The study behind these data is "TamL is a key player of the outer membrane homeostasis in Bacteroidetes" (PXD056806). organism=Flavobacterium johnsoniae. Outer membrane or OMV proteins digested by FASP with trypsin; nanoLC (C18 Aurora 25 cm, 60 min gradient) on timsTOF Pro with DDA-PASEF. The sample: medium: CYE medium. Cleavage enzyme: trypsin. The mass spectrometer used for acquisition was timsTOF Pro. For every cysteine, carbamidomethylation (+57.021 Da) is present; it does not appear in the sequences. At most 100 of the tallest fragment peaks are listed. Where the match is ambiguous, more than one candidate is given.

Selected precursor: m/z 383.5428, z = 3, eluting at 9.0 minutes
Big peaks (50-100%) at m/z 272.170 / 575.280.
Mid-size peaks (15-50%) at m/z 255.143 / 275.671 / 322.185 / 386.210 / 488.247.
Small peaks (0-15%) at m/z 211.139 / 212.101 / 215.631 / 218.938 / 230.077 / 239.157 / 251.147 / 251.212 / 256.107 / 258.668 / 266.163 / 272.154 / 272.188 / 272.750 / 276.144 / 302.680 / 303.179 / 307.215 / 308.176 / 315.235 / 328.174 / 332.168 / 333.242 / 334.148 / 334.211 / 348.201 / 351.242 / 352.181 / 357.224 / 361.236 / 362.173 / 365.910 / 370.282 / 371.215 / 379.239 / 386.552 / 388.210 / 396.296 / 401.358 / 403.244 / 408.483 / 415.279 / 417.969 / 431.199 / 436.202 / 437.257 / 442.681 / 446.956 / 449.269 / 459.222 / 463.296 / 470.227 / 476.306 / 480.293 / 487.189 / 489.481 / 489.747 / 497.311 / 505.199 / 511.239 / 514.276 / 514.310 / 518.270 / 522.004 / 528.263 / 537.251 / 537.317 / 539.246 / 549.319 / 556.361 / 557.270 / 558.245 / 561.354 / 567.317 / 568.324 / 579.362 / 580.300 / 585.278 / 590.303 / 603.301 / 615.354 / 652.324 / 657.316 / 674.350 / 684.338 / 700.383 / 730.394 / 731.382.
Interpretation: AHLPDTKNPR
Reliability: very strong, 98%
Could also be: none close
PTMs: none | Calculated monoisotopic mass: 1147.6098 Da | Precursor error: -2.8 ppm | Share of listed intensity explained: 18% | Bond coverage: 6 of 9 | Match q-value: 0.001 | Observed mass: 1147.607 Da | Order taken from the database: A1-L3, P9-R10
Matched peaks:
255.143	y2-NH3
272.170	y2
308.176	y5 2+
322.185	b3
386.210	y3
514.310	y4
615.354	y5
730.394	y6